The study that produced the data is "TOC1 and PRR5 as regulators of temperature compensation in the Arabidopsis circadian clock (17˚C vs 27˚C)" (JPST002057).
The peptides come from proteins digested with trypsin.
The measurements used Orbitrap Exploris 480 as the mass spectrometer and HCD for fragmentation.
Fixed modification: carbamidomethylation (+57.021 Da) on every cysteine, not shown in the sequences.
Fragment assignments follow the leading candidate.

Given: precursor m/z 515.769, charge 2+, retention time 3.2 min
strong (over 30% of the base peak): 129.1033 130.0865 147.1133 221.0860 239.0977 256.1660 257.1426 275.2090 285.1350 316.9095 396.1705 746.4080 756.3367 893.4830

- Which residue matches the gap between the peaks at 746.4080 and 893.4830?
  Spacing 147.0750 -> phenylalanine (F), residue mass 147.0684.

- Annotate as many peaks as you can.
  129.1033 = y(1)-H2O+, 275.2090 = y(2)+, 285.1350 = b(2)+, 147.1133 = y(1)+, 756.3367 = b(7)+, 746.4080 = y(7)+, 396.1705 = b(3)-H2O+, 893.4830 = y(8)+, 130.0865 = y(1)-NH3+, 257.1426 = a(2)+

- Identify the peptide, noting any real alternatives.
  HFEIGGDKK
Match confidence: 99%

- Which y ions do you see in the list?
  y1, y2, y7 and y8.

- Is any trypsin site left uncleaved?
  No cut occurred after K8, so the count is 1.